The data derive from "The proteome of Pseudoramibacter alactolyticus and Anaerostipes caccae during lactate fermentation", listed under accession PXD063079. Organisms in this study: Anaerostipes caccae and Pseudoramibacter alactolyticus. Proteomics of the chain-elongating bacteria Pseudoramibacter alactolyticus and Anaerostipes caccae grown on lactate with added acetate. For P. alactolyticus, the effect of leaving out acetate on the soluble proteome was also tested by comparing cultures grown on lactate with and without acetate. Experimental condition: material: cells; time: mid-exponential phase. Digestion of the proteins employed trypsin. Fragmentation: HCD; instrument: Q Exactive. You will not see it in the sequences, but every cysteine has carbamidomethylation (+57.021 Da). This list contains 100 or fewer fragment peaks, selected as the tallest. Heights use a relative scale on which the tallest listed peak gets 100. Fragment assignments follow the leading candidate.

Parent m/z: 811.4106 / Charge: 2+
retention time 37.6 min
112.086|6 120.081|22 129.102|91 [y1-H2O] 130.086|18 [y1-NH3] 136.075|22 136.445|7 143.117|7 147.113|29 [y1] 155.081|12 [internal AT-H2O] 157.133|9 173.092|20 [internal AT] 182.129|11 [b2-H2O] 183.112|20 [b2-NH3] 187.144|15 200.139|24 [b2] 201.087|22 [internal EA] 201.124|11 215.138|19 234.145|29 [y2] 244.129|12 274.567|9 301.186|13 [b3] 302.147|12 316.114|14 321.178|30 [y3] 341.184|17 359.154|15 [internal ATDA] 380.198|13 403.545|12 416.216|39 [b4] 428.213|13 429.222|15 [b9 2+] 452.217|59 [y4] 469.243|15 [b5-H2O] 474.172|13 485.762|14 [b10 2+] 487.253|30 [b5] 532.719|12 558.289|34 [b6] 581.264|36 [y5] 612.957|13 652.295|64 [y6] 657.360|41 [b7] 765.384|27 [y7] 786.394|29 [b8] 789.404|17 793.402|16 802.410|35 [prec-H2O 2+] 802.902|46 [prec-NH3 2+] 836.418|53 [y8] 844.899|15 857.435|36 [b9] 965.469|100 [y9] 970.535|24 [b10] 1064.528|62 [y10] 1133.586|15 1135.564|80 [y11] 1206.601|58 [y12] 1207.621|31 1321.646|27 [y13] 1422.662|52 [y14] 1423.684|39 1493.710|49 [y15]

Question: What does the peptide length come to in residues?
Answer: Number of residues: 16.

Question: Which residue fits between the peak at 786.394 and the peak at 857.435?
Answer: A residue mass of 71.037, that of alanine (A), matches the observed gap of 71.041.

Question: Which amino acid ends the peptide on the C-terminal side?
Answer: Lysine (K).

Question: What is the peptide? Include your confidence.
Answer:
#1 KATDAAVEAIAEMSSK (0.99)

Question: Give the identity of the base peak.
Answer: The peak at m/z 965.469 is assigned to y9, which represents the last 9 residues (EAIAEMSSK), charge 1+.

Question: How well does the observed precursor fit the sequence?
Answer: The computed m/z is 811.4087; the error is therefore +2.3 ppm.

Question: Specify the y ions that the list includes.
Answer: y1, y2, y3, y4, y5, y6, y7, y8, y9, y10, y11, y12, y13, y14 and y15.